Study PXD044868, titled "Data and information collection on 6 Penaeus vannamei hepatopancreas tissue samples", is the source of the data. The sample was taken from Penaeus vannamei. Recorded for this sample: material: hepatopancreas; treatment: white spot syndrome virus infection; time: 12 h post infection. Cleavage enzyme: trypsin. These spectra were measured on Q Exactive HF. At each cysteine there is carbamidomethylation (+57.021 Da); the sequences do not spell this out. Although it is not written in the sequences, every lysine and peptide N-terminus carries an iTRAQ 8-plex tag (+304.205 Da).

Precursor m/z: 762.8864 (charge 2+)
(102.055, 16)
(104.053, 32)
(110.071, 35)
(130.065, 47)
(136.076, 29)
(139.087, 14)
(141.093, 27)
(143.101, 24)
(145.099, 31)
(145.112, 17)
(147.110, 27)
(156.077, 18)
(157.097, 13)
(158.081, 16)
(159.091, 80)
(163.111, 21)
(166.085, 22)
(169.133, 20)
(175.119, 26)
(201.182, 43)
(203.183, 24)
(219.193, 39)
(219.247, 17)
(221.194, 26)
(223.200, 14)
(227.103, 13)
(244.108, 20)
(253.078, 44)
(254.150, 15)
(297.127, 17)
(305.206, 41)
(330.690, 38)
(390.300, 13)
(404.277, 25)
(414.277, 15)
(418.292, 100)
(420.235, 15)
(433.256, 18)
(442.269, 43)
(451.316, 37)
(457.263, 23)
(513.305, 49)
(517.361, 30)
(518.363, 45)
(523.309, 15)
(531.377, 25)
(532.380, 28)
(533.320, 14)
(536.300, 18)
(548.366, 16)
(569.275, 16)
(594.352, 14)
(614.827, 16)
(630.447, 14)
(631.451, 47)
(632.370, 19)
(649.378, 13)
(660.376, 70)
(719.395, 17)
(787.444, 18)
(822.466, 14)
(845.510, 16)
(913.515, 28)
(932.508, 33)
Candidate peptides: {"HAFPVGWEMF": 0.99}
Chemical formula: C67[13C]7H101N16[15N]O16S | Monoisotopic mass: 1523.7538 Da | Precursor error: +2.9 ppm | From protein: Peptidase M60 domain-containing protein (C7M84_018877, A0A423SGE8) | Protein positions: 642-651
Peak assignments:
| m/z | ion |
|---|---|
| 102.055 | immonium E |
| 104.053 | immonium M |
| 110.071 | immonium H |
| 159.091 | immonium W |
| 166.085 | y1 |
| 254.150 | internal-PVG |
| 297.127 | y2 |
| 414.277 | a1 |
| 442.269 | b1 |
| 457.263 | b6 2+ |
| 513.305 | b2 |
| 614.827 | b8 2+ |
| 632.370 | a3 |
| 660.376 | b3 |
| 913.515 | b6 |